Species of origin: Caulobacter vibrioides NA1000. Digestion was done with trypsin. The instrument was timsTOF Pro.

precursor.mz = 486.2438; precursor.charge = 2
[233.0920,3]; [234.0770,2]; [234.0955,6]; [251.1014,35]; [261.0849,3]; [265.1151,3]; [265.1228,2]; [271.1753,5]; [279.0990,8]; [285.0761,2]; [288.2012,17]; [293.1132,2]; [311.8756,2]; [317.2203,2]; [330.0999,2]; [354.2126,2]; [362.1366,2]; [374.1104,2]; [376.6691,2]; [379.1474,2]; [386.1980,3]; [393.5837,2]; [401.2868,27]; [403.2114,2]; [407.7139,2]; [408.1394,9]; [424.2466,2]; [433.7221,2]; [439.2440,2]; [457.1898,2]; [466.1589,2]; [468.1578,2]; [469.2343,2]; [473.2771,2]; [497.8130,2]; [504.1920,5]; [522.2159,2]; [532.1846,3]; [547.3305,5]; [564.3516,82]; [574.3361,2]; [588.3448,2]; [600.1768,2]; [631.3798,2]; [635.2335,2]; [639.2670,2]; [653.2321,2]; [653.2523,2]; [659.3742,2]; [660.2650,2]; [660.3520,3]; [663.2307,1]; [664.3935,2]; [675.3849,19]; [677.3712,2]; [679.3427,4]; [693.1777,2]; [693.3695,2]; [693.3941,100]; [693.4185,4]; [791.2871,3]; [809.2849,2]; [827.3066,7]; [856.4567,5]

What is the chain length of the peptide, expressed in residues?
It contains 7 residues.

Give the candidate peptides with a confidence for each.
DYEYLLR
P(correct): 0.99

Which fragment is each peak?
251.1014 = a2+; 261.0849 = b2-H2O+; 271.1753 = y2-NH3+; 279.0990 = b2+; 288.2012 = y2+; 293.1132 = internal YE; 401.2868 = y3+; 408.1394 = b3+; 547.3305 = y4-NH3+; 564.3516 = y4+; 675.3849 = y5-H2O+; 693.3941 = y5+; 856.4567 = y6+

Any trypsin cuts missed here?
Count: 0.

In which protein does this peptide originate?
Ribonuclease E (rne, A0A0H3CAR6), residues 241 to 247.

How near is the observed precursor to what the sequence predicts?
That is an error of -3.0 ppm, since the calculated m/z is 486.2453.

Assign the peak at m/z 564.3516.
m/z 564.3516 is y4+: the last 4 residues (YLLR), charge 1+.